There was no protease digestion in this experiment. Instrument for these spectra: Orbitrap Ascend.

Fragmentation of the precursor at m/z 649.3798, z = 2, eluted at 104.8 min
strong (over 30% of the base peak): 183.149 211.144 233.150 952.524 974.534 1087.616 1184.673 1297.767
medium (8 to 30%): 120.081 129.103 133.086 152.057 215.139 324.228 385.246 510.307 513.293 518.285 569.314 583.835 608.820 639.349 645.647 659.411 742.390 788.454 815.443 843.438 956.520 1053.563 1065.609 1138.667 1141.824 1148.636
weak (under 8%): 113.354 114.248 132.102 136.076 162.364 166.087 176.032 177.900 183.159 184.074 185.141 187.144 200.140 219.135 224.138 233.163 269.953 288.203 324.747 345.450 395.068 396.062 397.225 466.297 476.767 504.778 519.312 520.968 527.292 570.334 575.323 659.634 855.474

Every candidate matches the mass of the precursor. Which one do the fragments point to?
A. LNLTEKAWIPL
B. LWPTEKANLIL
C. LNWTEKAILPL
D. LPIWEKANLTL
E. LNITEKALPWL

Candidate D: LPIWEKANLTL. The matched b and y ions number 4 for A, 6 for B, 5 for C, 15 for D and 3 for E.

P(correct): 99%
Interpreted peaks:
y_1: 132.102
a_2: 183.149
int(KA): 200.140
b_2: 211.144
y_2-H2O: 215.139
y_2: 233.150
b_3: 324.228
int(PIW): 397.225
b_8++: 476.767
b_4: 510.307
b_10-NH3++: 575.323
b_10++: 583.835
b_5: 639.349
y_6: 659.411
y_7: 788.454
b_8: 952.524
y_8-H2O: 956.520
y_8: 974.534
b_9: 1065.609
y_9: 1087.616
y_10: 1184.673